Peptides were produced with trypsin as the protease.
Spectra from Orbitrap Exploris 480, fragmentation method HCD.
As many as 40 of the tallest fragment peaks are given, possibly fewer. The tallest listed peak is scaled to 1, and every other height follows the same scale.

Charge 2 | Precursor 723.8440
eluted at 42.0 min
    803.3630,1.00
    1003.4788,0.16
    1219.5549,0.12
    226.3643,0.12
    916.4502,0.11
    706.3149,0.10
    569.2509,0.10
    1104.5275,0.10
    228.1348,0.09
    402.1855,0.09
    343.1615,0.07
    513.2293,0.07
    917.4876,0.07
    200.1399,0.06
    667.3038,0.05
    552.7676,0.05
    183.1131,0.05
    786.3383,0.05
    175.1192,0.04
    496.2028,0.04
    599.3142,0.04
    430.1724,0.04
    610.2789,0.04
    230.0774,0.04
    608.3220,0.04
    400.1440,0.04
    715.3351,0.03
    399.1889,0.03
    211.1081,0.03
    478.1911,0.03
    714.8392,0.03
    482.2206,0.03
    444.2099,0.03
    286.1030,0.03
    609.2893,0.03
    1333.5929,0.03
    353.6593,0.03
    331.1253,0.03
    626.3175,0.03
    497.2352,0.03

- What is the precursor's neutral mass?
  Subtract 1.00728 from the m/z and multiply the result by 2: 1445.673 Da.

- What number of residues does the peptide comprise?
  12 residues long.

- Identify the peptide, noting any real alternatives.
  LNDTSLPHSC(cam)FR, probability 99%

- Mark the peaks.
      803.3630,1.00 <y6>
    1003.4788,0.16 <y8>
    1219.5549,0.12 <y10>
    226.3643,0.12 <unknown>
    916.4502,0.11 <y7>
    706.3149,0.10 <y5>
    569.2509,0.10 <y4>
    1104.5275,0.10 <y9>
    228.1348,0.09 <b2>
    402.1855,0.09 <y6^2>
    343.1615,0.07 <b3>
    513.2293,0.07 <b5-H2O>
    917.4876,0.07 <unknown>
    200.1399,0.06 <a2>
    667.3038,0.05 <y11^2>
    552.7676,0.05 <y9^2>
    183.1131,0.05 <unknown>
    786.3383,0.05 <y6-NH3>
    175.1192,0.04 <y1>
    496.2028,0.04 <unknown>
    599.3142,0.04 <unknown>
    430.1724,0.04 <unknown>
    610.2789,0.04 <y10^2>
    230.0774,0.04 <int ND>
    608.3220,0.04 <unknown>
    400.1440,0.04 <unknown>
    715.3351,0.03 <prec-NH3^2>
    399.1889,0.03 <unknown>
    211.1081,0.03 <b2-NH3>
    478.1911,0.03 <unknown>
    714.8392,0.03 <prec-H2O^2>
    482.2206,0.03 <y3>
    444.2099,0.03 <b4>
    286.1030,0.03 <unknown>
    609.2893,0.03 <unknown>
    1333.5929,0.03 <y11>
    353.6593,0.03 <unknown>
    331.1253,0.03 <int NDT>
    626.3175,0.03 <b6-H2O>
    497.2352,0.03 <unknown>